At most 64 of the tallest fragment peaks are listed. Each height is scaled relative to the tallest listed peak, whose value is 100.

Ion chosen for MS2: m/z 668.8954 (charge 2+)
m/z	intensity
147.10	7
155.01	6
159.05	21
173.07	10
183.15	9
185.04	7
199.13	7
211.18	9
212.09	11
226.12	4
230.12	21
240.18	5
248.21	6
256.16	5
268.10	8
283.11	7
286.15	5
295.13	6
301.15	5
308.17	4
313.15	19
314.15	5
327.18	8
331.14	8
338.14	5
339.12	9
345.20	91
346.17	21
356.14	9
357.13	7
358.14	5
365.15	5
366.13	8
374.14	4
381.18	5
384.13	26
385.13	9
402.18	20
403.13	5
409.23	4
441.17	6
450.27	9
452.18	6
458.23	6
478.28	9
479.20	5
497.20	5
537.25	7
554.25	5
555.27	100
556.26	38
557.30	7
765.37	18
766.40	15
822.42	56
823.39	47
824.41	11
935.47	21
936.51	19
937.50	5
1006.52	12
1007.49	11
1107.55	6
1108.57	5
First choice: TGATAIGPIPLPTK [99%]
Mass error: +0.0 ppm; Explained intensity: 61%; Stretches of unproven order: T1-G2, P8-I9
Interpreted peaks: 147.10 = y1; 159.05 = b2; 212.09 = b3-H2O; 230.12 = b3; 248.21 = y2; 313.15 = b4-H2O; 327.18 = y3-H2O; 331.14 = b4; 345.20 = y3; 374.14 = a5; 384.13 = b5-H2O; 385.13 = b5-H2O isotope; 402.18 = b5; 403.13 = b5 isotope; 441.17 = y4-NH3; 458.23 = y4; 497.20 = b6-H2O; 537.25 = y5-H2O; 555.27 = y5; 556.26 = y5 isotope; 765.37 = y7; 822.42 = y8; 935.47 = y9; 1006.52 = y10; 1107.55 = y11

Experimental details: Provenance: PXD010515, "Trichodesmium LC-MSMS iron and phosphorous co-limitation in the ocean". Sampled organism(s): Trichodesmium erythraeum IMS101. Sample details: strain: IMS101. Proteins were proteolysed with trypsin. The peptides were measured on Orbitrap Fusion. Low-resolution MS/MS; allow 0.5 m/z on fragment masses.